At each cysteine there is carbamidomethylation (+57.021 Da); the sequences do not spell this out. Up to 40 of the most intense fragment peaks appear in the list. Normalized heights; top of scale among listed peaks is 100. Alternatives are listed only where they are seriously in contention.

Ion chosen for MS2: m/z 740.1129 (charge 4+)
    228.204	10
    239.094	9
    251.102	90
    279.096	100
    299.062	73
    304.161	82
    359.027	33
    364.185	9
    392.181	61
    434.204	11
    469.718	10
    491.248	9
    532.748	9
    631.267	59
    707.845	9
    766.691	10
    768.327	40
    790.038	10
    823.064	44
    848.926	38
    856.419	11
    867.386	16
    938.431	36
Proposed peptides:
* DYIVVATTRPETMLGDTGVAVHPDDER - 90%
Modifications: none; Elemental formula: C126H201N35O45S; Intensity explained: 74%; Backbone bonds with an ion: 9 of 26; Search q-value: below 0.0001; Organism: Caulobacter vibrioides; Observed mass: 2956.422 Da
Assignments: 251.102 (a_2), 279.096 (b_2), 304.161 (y_2), 364.185 (a_3), 392.181 (b_3), 434.204 (y_7^2), 469.718 (y_8^2), 491.248 (b_4), 631.267 (y_5), 768.327 (y_6), 790.038 (y_22^3), 823.064 (y_23^3), 867.386 (y_7), 938.431 (y_8)

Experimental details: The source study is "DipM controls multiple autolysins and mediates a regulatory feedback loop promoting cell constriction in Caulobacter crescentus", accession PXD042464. Species: Caulobacter vibrioides. Conditions of this sample: strain: NA1000 derivative; material: cells; extract: anti-FLAG co-immunoprecipitation after formaldehyde crosslinking. The digest was prepared with trypsin. Measured on Q Exactive Plus (HCD).